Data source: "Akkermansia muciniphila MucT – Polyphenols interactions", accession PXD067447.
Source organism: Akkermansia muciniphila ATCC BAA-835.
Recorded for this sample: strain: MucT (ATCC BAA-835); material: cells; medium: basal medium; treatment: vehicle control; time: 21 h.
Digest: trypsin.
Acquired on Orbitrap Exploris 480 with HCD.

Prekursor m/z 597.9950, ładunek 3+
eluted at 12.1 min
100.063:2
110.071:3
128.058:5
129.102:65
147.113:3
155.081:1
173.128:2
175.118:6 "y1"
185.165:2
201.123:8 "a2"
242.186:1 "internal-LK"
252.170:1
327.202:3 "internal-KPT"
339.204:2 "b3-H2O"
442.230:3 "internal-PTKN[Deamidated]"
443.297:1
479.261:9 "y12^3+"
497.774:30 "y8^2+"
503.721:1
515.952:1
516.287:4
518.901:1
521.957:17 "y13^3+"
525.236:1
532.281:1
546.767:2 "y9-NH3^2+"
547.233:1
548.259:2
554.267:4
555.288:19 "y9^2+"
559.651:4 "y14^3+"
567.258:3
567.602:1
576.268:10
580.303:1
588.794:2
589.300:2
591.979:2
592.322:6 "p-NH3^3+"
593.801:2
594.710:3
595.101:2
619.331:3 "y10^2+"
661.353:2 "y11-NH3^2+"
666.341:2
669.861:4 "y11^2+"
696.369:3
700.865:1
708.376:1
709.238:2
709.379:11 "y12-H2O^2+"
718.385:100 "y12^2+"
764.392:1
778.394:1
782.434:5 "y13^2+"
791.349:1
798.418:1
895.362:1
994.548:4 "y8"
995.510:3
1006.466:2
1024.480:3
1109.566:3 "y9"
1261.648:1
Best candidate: DLKPTKN[Deamidated]GQTYTIRR
How sure: 0.99
Calculated monoisotopic mass: 1790.9639 Da
Matched intensity: 60%
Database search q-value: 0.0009
From protein: Uncharacterized protein (Amuc_1099, B2UR40)
Protein positions: 249-263
Observed mass: 1790.963 Da